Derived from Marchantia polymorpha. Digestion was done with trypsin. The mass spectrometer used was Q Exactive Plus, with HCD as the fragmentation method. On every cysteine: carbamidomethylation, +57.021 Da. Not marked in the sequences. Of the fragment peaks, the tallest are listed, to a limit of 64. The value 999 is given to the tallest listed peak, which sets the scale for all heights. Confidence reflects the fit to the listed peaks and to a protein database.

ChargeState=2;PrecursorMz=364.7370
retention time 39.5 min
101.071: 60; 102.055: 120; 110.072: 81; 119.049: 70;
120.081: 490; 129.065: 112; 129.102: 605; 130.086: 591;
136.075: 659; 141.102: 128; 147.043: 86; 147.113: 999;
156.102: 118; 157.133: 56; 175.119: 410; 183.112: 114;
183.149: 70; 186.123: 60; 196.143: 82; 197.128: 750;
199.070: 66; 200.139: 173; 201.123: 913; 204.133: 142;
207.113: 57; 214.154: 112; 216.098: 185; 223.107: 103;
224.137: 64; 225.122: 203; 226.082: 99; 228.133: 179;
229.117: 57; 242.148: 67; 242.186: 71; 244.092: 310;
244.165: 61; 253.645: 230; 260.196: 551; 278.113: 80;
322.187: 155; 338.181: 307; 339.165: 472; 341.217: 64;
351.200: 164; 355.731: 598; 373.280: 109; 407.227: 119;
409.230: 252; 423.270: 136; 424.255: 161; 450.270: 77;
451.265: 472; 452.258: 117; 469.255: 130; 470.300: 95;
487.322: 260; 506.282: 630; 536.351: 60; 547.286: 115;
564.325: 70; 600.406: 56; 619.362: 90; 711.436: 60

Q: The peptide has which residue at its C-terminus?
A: K, that is, lysine.

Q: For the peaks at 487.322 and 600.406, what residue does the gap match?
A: Peak-to-peak difference 113.084; matches leucine or isoleucine (L/I), residue mass 113.084.

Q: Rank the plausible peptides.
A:
- QLVGALK (prob. 90%)

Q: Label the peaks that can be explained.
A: 147.11 (y1), 260.20 (y2), 487.32 (y5), 244.17 (y5²⁺), 600.41 (y6), 242.15 (b2), 341.22 (b3), 129.10 (y1-H2O), 130.09 (y1-NH3), 242.19 (y2-H2O), 470.30 (y5-NH3), 224.14 (b2-H2O), 225.12 (b2-NH3), 451.27 (b5-H2O), 101.07 (a1), 214.15 (a2), 355.73 (prec-H2O²⁺), 228.13 (int(VGA))

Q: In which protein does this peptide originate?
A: C2 domain-containing protein (AXG93_1921s1210, A0A176WMR2), residues 2099 to 2105 (other genes whose proteins hold it: 2).

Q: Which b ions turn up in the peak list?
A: b2 and b3.

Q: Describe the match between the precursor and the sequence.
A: Error in ppm: +0.3 (calculated m/z 364.7369).